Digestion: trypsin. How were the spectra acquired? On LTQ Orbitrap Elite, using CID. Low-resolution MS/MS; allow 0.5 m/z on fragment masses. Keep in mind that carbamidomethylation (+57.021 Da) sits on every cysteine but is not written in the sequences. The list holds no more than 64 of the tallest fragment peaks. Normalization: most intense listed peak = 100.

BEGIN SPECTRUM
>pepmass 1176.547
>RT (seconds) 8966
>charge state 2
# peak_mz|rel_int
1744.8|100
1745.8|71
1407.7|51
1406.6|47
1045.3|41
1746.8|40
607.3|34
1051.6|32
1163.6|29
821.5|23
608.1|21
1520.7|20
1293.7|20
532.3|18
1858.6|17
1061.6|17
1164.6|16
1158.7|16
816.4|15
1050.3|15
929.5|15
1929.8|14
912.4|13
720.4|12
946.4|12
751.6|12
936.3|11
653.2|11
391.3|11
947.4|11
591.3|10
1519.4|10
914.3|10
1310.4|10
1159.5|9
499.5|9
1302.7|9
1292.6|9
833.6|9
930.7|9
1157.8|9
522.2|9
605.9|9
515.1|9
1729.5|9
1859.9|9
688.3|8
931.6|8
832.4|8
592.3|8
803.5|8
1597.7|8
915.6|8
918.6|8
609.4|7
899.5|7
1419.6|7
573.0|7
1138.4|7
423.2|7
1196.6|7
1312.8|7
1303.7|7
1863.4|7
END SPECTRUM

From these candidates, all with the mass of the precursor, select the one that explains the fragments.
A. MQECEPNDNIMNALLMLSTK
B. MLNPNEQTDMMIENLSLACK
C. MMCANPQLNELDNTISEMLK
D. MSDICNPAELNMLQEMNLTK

(C)

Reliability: 0.99
Interpreted peaks: 1744.8 -> y15, 1745.8 -> y15 iso1, 1407.7 -> y12 iso1, 1406.6 -> y12, 1045.3 -> y18++, 607.3 -> y5, 1163.6 -> y10, 821.5 -> y7, 1858.6 -> y16, 1164.6 -> y10 iso1, 816.4 -> b7-NH3, 1050.3 -> y9, 1929.8 -> y17, 720.4 -> y6, 946.4 -> b8, 391.3 -> y3, 591.3 -> b5-NH3, 1302.7 -> b11, 1292.6 -> y11, 688.3 -> b6-NH3, 803.5 -> y7-H2O, 423.2 -> b3, 1303.7 -> b11 iso1